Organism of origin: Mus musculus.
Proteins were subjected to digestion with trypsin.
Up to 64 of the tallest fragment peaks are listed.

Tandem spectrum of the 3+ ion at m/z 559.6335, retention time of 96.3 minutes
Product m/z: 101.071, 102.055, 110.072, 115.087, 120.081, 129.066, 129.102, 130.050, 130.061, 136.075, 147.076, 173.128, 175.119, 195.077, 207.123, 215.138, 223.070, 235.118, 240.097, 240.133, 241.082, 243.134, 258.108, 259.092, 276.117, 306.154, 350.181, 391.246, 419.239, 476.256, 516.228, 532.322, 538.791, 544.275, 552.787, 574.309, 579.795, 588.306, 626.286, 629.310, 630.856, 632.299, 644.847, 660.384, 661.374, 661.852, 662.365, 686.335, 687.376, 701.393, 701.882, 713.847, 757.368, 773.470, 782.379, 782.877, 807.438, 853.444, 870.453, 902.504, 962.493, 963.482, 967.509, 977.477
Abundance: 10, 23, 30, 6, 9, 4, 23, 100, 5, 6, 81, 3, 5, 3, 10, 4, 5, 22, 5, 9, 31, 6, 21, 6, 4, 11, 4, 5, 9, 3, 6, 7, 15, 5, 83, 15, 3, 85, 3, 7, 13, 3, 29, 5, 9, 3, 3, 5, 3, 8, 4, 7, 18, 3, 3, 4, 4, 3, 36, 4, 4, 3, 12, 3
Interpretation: KEEELGALPHAILEQ, 99%
Modifications: none
Molecular formula: C74H121N19O25
Theoretical neutral mass: 1675.8781 Da
Precursor error: +0.3 ppm
Matched intensity: 75%
Bonds covered: 11 of 14
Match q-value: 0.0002
From protein: Solute carrier family 2, facilitated glucose transporter member 5 (Slc2a5, Q9WV38)
Residues: 487-501
Order taken from the database: K1-E4
Peak labels: 101.071 immonium Q, 102.055 immonium E, 110.072 immonium H, 129.066 y(1)-H2O, 130.050 y(1)-NH3, 147.076 y(1), 207.123 int(PH-CO), 215.138 int(EL-CO), 235.118 int(PH), 240.133 b(2)-H2O, 243.134 int(EL), 258.108 y(2)-H2O, 259.092 y(2)-NH3, 276.117 y(2), 306.154 b(5)-H2O^2, 419.239 int(ALPH), 516.228 b(4), 532.322 int(PHAIL), 544.275 b(10)-NH3^2, 552.787 b(10)^2, 579.795 b(11)-NH3^2, 588.306 b(11)^2, 629.310 b(5), 644.847 b(12)^2, 686.335 b(6), 701.393 b(13)^2, 757.368 b(7), 807.438 y(7), 870.453 b(8), 902.504 y(8)-H2O, 967.509 b(9)